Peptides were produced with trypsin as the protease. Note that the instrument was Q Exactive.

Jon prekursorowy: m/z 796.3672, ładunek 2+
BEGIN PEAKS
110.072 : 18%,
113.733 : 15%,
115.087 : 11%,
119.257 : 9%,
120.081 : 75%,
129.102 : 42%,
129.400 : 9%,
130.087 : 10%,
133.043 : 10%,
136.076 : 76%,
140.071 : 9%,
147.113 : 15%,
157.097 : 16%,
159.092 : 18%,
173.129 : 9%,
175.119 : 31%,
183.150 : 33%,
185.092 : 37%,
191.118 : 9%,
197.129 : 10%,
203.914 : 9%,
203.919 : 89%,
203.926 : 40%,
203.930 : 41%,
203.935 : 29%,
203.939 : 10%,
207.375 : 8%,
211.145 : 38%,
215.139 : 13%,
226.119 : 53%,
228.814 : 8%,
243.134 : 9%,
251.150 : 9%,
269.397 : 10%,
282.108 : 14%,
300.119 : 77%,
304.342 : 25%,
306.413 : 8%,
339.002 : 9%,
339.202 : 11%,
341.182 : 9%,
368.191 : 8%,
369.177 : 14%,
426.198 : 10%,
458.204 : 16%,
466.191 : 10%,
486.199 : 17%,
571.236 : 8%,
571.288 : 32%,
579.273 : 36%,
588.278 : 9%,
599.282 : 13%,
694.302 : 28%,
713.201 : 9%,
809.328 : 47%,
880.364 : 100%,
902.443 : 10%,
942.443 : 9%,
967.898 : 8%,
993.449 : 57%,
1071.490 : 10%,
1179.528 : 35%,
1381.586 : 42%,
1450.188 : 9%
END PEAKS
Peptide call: IPSDWLADDIC(cam)MR
Confidence in the match: very strong, 99%
Mass error: +1.8 ppm | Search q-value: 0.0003 | Precursor neutral mass: 1590.720 Da | Peptide ends: one end was not made by the enzyme
Fragment assignments:
175.12: y1+
466.19: y3+
579.27: y4+
694.30: y5+
809.33: y6+
880.36: y7+
993.45: y8+
1179.53: y9+
1381.59: y11+
211.15: b2+
599.28: b5+
183.15: a2+
571.29: a5+
282.11: internal PSD-H2O
300.12: internal PSD
486.20: internal PSDW
133.04: imm. C(cam)
159.09: imm. W